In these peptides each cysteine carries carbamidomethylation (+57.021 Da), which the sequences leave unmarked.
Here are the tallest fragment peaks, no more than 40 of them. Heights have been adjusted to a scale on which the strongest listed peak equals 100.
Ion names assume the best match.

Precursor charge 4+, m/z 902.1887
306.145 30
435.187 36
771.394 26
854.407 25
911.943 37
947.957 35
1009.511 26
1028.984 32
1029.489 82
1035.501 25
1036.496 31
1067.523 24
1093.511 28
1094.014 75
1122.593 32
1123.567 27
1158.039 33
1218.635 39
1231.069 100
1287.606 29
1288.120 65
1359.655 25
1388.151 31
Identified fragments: y16++ 911.943, y18++ 1028.984, y19++ 1093.511, y21++ 1231.069, y22++ 1287.606, b3 306.145, b4 435.187
Leading candidate: SFAEIADVAQIFQEYASFGFGHSQDISESLRR
Est. probability: 60%

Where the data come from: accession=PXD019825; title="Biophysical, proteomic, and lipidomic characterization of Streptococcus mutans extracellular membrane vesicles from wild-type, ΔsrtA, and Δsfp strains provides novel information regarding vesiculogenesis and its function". Source species: Streptococcus mutans serotype C. Sample conditions: material: cytoplasmic membrane; medium: Terleckyj defined medium; genotype: srtA deletion. The sample was digested using trypsin. Mass spectrometer: Q Exactive HF.